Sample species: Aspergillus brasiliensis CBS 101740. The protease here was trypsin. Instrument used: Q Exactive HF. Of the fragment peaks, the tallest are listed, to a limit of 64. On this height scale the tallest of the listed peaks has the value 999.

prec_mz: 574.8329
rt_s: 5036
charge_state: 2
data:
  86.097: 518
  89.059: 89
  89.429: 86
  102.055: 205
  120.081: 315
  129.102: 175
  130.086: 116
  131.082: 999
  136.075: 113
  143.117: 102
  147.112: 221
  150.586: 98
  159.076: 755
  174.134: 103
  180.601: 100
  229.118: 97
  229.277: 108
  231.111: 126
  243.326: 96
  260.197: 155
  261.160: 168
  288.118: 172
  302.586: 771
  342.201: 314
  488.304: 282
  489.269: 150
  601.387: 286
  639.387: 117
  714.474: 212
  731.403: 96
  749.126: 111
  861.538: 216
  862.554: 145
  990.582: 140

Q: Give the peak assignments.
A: a2 = 131.082 | b2 = 159.076 | imm. L/I = 86.097 | imm. F = 120.081 | int LLD = 342.201 | y5 = 601.387 | y4 = 488.304 | y1 = 147.112 | y7 = 861.538 | y6 = 714.474 | imm. E = 102.055 | y1-H2O = 129.102 | b3 = 288.118 | int FL = 261.160 | y2 = 260.197 | int FLLD = 489.269 | y8 = 990.582 | y1-NH3 = 130.086 | int LD = 229.118

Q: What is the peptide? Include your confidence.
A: SAEFLLDLLK
Probability correct: 0.99

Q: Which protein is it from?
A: Large ribosomal subunit protein uL22 (ASPBRDRAFT_63028, A0A1L9URT7), residues 206 to 215.

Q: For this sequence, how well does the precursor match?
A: Theoretical m/z 574.8317; mass error +2.1 ppm.

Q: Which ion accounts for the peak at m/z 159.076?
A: The ion b2 accounts for m/z 159.076: the first 2 residues (SA), charge 1+.